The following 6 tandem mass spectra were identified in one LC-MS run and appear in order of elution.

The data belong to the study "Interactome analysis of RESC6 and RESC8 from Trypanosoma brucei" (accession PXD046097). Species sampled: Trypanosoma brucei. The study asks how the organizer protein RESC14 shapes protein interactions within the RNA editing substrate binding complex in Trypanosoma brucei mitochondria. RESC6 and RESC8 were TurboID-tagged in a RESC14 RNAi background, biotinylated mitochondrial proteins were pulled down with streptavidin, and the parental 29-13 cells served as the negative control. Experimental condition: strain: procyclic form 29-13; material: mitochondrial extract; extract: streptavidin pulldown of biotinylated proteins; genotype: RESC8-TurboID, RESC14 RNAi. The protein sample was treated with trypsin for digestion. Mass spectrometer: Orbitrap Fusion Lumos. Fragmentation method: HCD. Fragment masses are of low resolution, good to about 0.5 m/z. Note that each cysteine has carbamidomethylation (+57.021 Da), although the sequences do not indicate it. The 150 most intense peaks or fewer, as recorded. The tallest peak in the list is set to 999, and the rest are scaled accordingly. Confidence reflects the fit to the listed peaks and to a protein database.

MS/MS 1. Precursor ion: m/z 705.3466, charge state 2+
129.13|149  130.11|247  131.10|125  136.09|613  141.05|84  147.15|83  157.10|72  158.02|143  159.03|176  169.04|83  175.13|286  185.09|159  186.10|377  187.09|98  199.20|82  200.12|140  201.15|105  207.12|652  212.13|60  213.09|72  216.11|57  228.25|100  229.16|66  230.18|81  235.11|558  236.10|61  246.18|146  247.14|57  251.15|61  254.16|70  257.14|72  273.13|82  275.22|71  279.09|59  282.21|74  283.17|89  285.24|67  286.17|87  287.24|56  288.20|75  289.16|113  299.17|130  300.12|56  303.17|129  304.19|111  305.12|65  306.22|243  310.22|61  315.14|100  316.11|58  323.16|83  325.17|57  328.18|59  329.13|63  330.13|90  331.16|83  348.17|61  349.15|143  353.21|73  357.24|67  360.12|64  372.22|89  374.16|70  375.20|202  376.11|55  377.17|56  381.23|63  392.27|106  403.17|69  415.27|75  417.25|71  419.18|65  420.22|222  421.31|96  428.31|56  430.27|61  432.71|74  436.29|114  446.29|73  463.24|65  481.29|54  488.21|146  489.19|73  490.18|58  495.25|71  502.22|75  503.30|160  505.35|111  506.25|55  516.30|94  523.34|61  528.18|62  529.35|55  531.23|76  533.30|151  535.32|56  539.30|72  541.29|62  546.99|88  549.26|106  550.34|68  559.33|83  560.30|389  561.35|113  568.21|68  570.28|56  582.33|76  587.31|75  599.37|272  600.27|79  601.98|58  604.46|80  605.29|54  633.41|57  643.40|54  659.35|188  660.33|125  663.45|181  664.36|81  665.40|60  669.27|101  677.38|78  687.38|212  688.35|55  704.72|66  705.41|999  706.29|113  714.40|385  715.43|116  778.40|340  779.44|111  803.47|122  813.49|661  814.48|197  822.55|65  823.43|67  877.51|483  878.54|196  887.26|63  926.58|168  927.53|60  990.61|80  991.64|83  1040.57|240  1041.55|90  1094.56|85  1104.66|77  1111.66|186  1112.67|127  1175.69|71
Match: AYANIVDNIM(+15.99)NR
Conf.: 0.99
Runners-up: none found
Mods: oxidation on M10; Theoretical neutral mass: 1408.6769 Da; Precursor error: +1.2 ppm
Peak assignments: 136.09 is Y immonium, 157.10 is y1-H2O, 175.13 is y1, 207.12 is a2, 235.11 is b2, 288.20 is b3-H2O, 289.16 is y2, 306.22 is b3, 392.27 is a4, 403.17 is b4-NH3, 419.18 is y3-NH3, 420.22 is b4, 436.29 is y3, 505.35 is a5, 516.30 is b5-NH3, 533.30 is b5, 549.26 is y4, 663.45 is y5, 664.36 is y5+i, 778.40 is y6, 779.44 is y6+i, 877.51 is y7, 878.54 is y7+i, 990.61 is y8, 1104.66 is y9, 1175.69 is y10

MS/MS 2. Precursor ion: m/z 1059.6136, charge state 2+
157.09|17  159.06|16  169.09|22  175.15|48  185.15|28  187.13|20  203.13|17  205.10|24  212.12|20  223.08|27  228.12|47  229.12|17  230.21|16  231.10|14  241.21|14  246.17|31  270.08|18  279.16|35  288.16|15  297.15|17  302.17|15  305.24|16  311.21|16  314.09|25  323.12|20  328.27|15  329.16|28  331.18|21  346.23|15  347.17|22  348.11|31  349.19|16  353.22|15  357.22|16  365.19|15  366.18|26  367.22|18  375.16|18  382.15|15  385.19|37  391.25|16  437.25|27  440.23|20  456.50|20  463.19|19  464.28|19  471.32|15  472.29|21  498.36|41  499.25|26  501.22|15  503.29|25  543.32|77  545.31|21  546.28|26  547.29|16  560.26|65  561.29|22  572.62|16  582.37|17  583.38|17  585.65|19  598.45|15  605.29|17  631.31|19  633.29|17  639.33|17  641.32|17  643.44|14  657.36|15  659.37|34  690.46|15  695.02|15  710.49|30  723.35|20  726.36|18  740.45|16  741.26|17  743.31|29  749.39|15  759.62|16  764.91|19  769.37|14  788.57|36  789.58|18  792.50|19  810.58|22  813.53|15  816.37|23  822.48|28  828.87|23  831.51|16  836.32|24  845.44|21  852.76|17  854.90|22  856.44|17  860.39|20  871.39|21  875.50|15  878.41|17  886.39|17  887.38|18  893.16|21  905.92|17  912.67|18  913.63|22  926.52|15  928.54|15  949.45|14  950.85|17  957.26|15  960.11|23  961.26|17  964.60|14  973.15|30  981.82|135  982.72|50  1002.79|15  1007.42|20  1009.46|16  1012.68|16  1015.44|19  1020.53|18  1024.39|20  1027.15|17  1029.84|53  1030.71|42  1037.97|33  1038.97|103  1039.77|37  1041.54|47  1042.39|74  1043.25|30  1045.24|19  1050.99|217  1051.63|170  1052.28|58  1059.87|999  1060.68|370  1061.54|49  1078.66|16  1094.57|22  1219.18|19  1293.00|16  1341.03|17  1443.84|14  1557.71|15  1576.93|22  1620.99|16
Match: RLVEPQLRPQAATDALLAR
Conf.: 0.99
Runners-up: none found
Mods: none; Theoretical neutral mass: 2117.2069 Da; Precursor error: +2.7 ppm
Peak assignments: 157.09 is y1-H2O, 175.15 is y1, 246.17 is y2, 270.08 is b2, 472.29 is y4, 498.36 is b4, 543.32 is y5, 641.32 is y6-NH3, 723.35 is b6, 813.53 is y8-NH3, 875.50 is y16^2, 964.60 is a8, 981.82 is y18^2, 1050.99 is parent-H2O^2, 1443.84 is b13-NH3, 1620.99 is y15

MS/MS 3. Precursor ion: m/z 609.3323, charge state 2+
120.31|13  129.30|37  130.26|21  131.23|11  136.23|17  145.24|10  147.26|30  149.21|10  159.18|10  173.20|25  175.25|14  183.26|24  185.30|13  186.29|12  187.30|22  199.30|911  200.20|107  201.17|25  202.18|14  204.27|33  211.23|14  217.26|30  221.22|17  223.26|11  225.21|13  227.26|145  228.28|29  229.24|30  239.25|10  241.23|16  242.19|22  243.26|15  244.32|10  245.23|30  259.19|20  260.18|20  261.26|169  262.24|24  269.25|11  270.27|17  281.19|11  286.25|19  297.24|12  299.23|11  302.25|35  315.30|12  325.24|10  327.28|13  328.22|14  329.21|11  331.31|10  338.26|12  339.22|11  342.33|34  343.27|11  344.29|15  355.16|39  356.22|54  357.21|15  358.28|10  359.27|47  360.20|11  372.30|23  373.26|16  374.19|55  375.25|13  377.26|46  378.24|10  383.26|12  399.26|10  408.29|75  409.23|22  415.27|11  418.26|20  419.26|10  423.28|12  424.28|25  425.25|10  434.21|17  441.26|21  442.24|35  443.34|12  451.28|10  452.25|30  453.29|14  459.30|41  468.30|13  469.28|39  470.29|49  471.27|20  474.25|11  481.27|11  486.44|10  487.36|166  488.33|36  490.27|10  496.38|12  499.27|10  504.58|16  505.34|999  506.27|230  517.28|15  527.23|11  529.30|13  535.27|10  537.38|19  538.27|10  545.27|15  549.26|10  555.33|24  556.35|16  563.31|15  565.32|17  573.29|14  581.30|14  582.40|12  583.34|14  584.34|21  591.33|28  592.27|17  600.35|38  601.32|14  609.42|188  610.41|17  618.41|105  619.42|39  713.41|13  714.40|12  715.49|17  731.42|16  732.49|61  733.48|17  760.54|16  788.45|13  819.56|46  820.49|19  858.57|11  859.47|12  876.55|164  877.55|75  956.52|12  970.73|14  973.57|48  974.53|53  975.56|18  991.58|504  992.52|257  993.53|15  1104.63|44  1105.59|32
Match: LIDGSNLPFGGK
Conf.: 0.99
Runners-up: none found
Mods: none; Theoretical neutral mass: 1216.6452 Da; Precursor error: +4.0 ppm
Peak assignments: 147.26 is y1, 199.30 is a2, 204.27 is y2, 227.26 is b2, 261.26 is y3, 342.33 is b3, 408.29 is y4, 409.23 is y4+i, 487.36 is y5-H2O, 505.34 is y5, 506.27 is y5+i, 618.41 is y6, 619.42 is y6+i, 732.49 is y7, 733.48 is y7+i, 819.56 is y8, 820.49 is y8+i, 876.55 is y9, 877.55 is y9+i, 973.57 is y10-H2O, 974.53 is y10-NH3, 975.56 is y10-NH3+i, 991.58 is y10, 992.52 is y10+i, 1104.63 is y11, 1105.59 is y11+i

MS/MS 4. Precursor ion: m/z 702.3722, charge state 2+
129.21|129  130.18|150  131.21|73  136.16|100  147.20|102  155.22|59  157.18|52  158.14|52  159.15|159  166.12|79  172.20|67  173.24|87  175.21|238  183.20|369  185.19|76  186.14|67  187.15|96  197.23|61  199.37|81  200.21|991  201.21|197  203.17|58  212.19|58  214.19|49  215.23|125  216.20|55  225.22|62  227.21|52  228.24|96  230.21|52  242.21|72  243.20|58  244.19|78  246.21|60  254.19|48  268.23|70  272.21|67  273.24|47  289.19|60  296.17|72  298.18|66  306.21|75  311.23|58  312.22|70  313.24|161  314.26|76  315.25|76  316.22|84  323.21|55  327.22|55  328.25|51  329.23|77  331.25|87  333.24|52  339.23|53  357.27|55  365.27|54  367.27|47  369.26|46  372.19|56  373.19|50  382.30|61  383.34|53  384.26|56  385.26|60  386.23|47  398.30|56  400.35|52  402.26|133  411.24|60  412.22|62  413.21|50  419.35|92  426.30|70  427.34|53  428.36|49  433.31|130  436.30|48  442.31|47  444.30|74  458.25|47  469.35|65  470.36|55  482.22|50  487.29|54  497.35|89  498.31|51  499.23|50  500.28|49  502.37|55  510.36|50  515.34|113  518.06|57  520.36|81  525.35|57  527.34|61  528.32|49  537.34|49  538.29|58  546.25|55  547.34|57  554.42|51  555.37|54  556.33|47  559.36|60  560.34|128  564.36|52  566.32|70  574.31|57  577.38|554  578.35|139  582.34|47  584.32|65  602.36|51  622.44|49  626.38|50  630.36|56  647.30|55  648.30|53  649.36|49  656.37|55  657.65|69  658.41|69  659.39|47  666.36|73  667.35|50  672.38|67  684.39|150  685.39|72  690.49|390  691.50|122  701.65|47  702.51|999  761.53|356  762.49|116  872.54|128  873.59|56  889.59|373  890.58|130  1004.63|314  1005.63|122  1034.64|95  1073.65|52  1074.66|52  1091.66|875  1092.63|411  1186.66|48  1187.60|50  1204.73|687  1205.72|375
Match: AQLSDQAIGTLMR
Conf.: 0.99
Runners-up: none found
Mods: none; Theoretical neutral mass: 1402.7238 Da; Precursor error: +4.3 ppm
Peak assignments: 157.18 is y1-H2O, 158.14 is y1-NH3, 172.20 is a2, 175.21 is y1, 183.20 is b2-NH3, 200.21 is b2, 289.19 is y2-NH3, 296.17 is b3-NH3, 306.21 is y2, 313.24 is b3, 382.30 is b4-H2O, 400.35 is b4, 402.26 is y3-NH3, 419.35 is y3, 487.29 is a5, 497.35 is b5-H2O, 502.37 is y4-H2O, 515.34 is b5, 520.36 is y4, 559.36 is y5-H2O, 560.34 is y5-NH3, 577.38 is y5, 578.35 is y5+i, 626.38 is b6-NH3, 690.49 is y6, 691.50 is y6+i, 761.53 is y7, 762.49 is y7+i, 872.54 is y8-NH3, 873.59 is y8-NH3+i, 889.59 is y8, 890.58 is y8+i, 1004.63 is y9, 1005.63 is y9+i, 1073.65 is y10-H2O, 1074.66 is y10-NH3, 1091.66 is y10, 1092.63 is y10+i, 1204.73 is y11, 1205.72 is y11+i

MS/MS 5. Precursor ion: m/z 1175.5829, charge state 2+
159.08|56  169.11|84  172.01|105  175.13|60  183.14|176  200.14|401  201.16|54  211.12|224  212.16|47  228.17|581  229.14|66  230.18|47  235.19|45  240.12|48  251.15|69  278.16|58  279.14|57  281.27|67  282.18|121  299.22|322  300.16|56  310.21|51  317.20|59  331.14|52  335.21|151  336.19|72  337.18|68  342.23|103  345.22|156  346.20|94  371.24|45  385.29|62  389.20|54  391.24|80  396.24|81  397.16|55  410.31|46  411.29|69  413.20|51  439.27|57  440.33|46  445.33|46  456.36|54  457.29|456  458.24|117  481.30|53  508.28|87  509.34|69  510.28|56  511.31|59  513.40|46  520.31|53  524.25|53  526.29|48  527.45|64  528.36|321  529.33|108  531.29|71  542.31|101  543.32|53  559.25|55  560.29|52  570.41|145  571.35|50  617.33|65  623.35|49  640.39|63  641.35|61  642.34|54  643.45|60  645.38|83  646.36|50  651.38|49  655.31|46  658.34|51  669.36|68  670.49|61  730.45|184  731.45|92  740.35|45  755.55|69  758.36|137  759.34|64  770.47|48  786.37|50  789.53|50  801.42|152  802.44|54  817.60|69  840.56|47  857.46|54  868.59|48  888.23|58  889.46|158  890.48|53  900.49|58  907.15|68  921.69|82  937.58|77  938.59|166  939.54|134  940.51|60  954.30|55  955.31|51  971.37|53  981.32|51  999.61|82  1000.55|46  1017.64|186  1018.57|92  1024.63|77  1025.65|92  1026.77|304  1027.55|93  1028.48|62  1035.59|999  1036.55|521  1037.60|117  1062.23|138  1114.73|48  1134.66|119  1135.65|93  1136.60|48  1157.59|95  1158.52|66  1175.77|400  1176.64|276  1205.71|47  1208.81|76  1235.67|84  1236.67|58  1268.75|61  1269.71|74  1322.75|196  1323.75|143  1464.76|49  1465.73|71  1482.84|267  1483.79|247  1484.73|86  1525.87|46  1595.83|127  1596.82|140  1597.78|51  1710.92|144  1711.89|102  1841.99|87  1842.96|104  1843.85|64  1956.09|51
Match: NIAPIMDICSTVPHASDHLMK
Conf.: 0.99
Runners-up: none found
Mods: only the fixed ones; Theoretical neutral mass: 2349.1279 Da; Precursor error: +9.9 ppm
Peak assignments: 200.14 is a2, 211.12 is b2-NH3, 228.17 is b2, 278.16 is y2, 281.27 is b3-H2O, 282.18 is b3-NH3, 299.22 is b3, 391.24 is y3, 396.24 is b4, 481.30 is a5, 509.34 is b5, 511.31 is y4-NH3, 528.36 is y4, 529.33 is y4+i, 623.35 is b6-NH3, 640.39 is b6, 643.45 is y5, 730.45 is y6, 731.45 is y6+i, 755.55 is b7, 801.42 is y7, 802.44 is y7+i, 840.56 is a8, 868.59 is b8, 921.69 is y16^2, 938.59 is y8, 1017.64 is y9-H2O or y18-H2O^2, 1026.77 is y18^2, 1035.59 is y9, 1036.55 is y9+i, 1062.23 is y19^2, 1134.66 is y10, 1135.65 is y10+i, 1235.67 is y11, 1236.67 is y11+i, 1322.75 is y12, 1323.75 is y12+i, 1464.76 is y13-H2O, 1465.73 is y13-NH3, 1482.84 is y13, 1483.79 is y13+i, 1595.83 is y14, 1596.82 is y14+i, 1710.92 is y15, 1711.89 is y15+i, 1841.99 is y16, 1842.96 is y16+i

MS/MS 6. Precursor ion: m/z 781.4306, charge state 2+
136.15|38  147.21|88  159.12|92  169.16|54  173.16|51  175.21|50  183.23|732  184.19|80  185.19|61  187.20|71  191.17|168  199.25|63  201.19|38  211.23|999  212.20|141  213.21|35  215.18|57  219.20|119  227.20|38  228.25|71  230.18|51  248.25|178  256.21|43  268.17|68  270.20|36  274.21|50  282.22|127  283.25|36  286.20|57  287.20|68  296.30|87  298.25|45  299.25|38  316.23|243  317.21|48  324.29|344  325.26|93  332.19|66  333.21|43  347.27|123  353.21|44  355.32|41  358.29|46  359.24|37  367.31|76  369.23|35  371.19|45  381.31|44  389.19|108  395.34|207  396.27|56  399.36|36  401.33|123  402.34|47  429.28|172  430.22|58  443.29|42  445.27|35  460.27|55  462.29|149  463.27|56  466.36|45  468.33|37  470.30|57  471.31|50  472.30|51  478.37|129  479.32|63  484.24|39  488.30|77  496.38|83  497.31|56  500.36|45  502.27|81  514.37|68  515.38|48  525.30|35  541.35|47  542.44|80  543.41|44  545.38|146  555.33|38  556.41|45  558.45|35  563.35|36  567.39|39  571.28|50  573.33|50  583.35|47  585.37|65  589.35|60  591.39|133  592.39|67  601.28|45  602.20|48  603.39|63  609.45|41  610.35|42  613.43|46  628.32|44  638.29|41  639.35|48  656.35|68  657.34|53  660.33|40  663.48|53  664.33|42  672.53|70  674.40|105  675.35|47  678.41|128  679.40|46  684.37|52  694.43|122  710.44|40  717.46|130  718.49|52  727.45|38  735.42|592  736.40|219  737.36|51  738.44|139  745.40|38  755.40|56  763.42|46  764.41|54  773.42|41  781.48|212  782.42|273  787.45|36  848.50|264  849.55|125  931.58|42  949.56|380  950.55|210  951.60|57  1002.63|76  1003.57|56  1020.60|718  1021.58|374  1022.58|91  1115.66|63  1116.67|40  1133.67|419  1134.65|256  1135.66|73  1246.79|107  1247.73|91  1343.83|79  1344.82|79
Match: FAPLIATIGSEDVTK
Conf.: 0.99
Runners-up: none found
Mods: none; Theoretical neutral mass: 1560.8399 Da; Precursor error: +4.3 ppm
Peak assignments: 147.21 is y1, 191.17 is a2, 201.19 is b2-H2O, 219.20 is b2, 230.18 is y2-H2O, 248.25 is y2, 298.25 is b3-H2O, 316.23 is b3, 347.27 is y3, 401.33 is a4, 429.28 is b4, 430.22 is b4+i, 445.27 is y4-NH3, 462.29 is y4, 463.27 is y4+i, 514.37 is a5, 542.44 is b5, 573.33 is y5-H2O, 591.39 is y5, 592.39 is y5+i, 613.43 is b6, 678.41 is y6, 679.40 is y6+i, 717.46 is y7-H2O, 718.49 is y7-H2O+i, 735.42 is y7, 736.40 is y7+i, 848.50 is y8, 849.55 is y8+i, 931.58 is y9-H2O, 949.56 is y9, 950.55 is y9+i, 1002.63 is y10-H2O, 1020.60 is y10, 1021.58 is y10+i, 1115.66 is y11-H2O, 1133.67 is y11, 1134.65 is y11+i, 1246.79 is y12, 1247.73 is y12+i, 1343.83 is y13, 1344.82 is y13+i